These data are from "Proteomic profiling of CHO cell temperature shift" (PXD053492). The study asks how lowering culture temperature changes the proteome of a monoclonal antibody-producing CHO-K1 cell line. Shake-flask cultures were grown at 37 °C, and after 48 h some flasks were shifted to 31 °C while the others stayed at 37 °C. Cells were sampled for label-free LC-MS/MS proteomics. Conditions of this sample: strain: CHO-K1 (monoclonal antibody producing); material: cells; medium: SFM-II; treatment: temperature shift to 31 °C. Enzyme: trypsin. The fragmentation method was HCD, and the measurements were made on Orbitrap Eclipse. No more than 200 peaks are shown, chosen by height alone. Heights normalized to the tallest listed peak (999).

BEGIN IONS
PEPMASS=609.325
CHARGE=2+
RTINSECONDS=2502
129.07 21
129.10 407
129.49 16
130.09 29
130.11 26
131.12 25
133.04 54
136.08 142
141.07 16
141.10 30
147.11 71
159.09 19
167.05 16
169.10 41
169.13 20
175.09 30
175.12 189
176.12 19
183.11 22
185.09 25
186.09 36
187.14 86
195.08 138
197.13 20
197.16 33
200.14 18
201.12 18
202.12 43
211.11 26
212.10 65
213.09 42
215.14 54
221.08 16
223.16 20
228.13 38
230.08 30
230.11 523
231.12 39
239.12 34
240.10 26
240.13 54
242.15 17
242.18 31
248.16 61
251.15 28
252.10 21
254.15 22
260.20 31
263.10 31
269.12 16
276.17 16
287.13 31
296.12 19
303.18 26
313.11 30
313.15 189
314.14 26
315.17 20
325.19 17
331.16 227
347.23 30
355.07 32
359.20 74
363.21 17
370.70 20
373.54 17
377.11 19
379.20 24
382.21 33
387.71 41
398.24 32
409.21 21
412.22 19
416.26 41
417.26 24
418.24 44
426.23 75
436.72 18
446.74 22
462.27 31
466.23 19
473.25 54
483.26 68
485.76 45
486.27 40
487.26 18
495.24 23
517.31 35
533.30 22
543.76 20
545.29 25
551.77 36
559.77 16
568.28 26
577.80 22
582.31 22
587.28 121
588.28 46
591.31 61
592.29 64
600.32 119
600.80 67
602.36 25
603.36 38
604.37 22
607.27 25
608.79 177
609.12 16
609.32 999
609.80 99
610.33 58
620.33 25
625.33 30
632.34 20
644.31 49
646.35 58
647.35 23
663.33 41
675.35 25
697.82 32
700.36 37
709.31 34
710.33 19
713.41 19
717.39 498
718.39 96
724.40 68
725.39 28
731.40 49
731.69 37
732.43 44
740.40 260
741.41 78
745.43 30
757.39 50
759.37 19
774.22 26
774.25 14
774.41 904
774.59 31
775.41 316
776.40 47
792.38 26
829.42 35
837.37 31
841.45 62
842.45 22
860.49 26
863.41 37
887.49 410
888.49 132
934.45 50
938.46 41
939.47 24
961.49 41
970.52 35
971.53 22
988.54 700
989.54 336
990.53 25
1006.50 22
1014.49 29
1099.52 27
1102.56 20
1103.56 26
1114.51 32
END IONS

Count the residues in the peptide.
Number of residues: 12.

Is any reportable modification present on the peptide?
No modifications to list.

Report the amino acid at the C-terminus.
Arginine, written R.

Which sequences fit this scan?
TQTLGPSASVTR (99%)

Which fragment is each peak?
175.12: y1, 276.17: y2, 462.27: y4, 533.30: y5, 620.33: y6, 717.39: y7, 774.41: y8, 387.71: y8(2+), 887.49: y9, 988.54: y10, 230.11: b2, 331.16: b3, 700.36: y7-NH3, 757.39: y8-NH3, 970.52: y10-H2O, 485.76: y10-H2O(2+), 212.10: b2-H2O, 213.09: b2-NH3, 313.15: b3-H2O, 314.14: b3-NH3, 426.23: b4-H2O, 483.26: b5-H2O, 202.12: a2, 600.32: parent-H2O(2+), 183.11: VT-H2O internal, 185.09: PS internal, 187.14: TL-CO internal, 197.13: TL-H2O internal, 201.12: VT internal, 215.14: TL internal, 176.12: y1 isotope, 231.12: b2 isotope, 486.27: y10-H2O(2+) isotope, 718.39: y7 isotope, 775.41: y8 isotope, 888.49: y9 isotope, 971.53: y10-H2O isotope, 989.54: y10 isotope, 990.53: y10 2nd isotope

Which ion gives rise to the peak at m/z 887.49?
mz=887.49; ion=y9; description=the last 9 residues (LGPSASVTR), charge 1+